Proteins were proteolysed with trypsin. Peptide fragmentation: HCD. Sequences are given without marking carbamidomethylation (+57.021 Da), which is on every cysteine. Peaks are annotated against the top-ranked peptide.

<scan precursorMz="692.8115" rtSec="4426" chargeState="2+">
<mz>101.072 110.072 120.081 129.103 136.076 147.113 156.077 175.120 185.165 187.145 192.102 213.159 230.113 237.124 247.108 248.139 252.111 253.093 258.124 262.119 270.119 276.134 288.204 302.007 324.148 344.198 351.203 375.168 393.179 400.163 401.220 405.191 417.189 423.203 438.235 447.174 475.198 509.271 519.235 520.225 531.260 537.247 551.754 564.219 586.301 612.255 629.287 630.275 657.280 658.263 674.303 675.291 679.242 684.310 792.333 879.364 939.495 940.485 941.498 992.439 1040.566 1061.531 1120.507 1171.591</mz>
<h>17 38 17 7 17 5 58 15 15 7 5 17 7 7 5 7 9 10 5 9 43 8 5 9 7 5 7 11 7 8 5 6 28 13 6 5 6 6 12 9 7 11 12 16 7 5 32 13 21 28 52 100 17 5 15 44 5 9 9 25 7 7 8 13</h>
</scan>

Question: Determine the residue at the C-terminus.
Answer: R = arginine.

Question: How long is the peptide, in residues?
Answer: Peptide length = 11 residues.

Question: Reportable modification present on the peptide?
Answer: No.

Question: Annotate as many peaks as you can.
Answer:
175.12 → y1 +R
564.22 → y4 +NCD
679.24 → y5 +D
792.33 → y6 +I
879.36 → y7 +S
992.44 → y8 +L
1120.51 → y9 +Q
393.18 → b3 +YTQ
551.75 → y9-H2O^2+
247.11 → b2-H2O
375.17 → b3-H2O
237.12 → a2
684.31 → precursor-NH3^2+
101.07 → imm Q
136.08 → imm Y

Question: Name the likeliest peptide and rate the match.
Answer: YTQLSIDNCDR, 99%

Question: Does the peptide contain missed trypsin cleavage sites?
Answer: It has none.

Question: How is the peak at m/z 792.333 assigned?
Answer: The m/z 792.333 peak is y6, meaning the last 6 residues (IDNCDR), charge 1+.

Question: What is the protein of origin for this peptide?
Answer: Titin (TTN, Q8WZ42), residues 25004 to 25014.